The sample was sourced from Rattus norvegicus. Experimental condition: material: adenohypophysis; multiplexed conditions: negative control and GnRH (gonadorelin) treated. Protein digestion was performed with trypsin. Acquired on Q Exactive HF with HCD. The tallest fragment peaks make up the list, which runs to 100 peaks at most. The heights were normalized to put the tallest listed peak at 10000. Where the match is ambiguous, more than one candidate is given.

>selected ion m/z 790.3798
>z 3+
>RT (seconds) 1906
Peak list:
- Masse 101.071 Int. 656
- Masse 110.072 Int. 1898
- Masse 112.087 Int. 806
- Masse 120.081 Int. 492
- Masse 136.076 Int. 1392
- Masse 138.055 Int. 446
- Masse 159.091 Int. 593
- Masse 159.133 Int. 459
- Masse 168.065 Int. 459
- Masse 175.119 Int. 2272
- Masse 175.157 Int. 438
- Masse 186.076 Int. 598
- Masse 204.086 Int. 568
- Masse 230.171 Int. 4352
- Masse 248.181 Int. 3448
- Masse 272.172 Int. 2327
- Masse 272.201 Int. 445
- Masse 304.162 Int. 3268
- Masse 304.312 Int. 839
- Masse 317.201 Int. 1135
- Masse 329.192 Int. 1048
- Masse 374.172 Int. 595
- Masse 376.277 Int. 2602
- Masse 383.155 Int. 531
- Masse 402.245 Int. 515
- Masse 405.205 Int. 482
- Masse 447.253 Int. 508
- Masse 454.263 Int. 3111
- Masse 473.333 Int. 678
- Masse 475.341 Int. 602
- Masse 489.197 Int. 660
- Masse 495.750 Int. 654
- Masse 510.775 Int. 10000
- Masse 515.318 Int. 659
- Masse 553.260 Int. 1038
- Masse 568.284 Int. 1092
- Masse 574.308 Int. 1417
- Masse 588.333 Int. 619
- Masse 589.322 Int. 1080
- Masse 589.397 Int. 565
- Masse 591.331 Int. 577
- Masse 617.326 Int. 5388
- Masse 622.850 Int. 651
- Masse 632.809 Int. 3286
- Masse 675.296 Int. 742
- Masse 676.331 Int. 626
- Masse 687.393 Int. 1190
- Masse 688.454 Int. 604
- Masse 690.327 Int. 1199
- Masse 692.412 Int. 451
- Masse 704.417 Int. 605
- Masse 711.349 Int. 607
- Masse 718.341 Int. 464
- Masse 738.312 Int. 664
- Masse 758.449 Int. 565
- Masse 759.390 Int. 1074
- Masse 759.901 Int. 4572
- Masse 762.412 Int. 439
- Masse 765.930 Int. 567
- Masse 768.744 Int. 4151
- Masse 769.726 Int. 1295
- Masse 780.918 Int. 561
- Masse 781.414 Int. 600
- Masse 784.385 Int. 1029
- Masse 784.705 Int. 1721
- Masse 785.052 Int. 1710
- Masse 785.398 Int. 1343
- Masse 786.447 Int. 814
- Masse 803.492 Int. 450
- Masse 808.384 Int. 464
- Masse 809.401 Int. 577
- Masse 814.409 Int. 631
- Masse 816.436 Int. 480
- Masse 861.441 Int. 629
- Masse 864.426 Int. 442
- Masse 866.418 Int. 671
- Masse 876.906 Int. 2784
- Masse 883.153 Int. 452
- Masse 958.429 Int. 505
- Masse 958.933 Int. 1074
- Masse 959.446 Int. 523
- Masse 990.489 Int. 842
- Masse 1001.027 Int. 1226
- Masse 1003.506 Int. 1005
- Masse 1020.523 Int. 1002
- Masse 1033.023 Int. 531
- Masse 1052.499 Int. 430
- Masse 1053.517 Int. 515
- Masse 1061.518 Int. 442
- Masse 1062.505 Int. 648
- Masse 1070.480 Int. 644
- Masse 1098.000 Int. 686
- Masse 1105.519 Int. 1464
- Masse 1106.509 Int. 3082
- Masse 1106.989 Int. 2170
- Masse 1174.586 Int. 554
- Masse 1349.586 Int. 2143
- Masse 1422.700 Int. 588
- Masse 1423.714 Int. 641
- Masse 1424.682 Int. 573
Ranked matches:
  (tmt)-SHYPFEDEDGC(cam)VIYRPR (near certain)
Mods: a TMT 6/10/11-plex tag on the N-terminus and carbamidomethylation on C11 | Theoretical neutral mass: 2368.1109 Da | Error: +2.8 ppm | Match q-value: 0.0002 | From protein: C3 and PZP-like, alpha-2-macroglobulin domain containing 8 (Mug6, A0A8I6AG69) | Position in protein: 626-642 | Species: Rattus norvegicus | Observed mass: 2368.118 Da | Order not shown by the fragments: P4-F5, G10-C11, Y14-R15
Ion assignments:
175.119: y1
272.172: y2
591.331: y4
704.417: y5
803.492: y6
402.245: y6^2
1020.523: y8
510.775: y8^2
568.284: y9^2
632.809: y10^2
690.327: y11^2
876.906: y14^2
958.429: y15^2
317.201: b1
454.263: b2
617.326: b3
861.441: b5
990.489: b6
495.750: b6^2
1105.519: b7
553.260: b7^2
1349.586: b9
675.296: b9^2
1098.000: b16^2
574.308: y4-NH3
687.393: y5-NH3
786.447: y6-NH3
1003.506: y8-NH3
589.322: a3
784.385: prec-H2O^3
784.705: prec-NH3^3
374.172: internal-PFE
489.197: internal-PFED
110.072: imm(H)
112.087: imm(R-NH3)
120.081: imm(F)
136.076: imm(Y)
230.171: whole tag
958.933: y15^2+i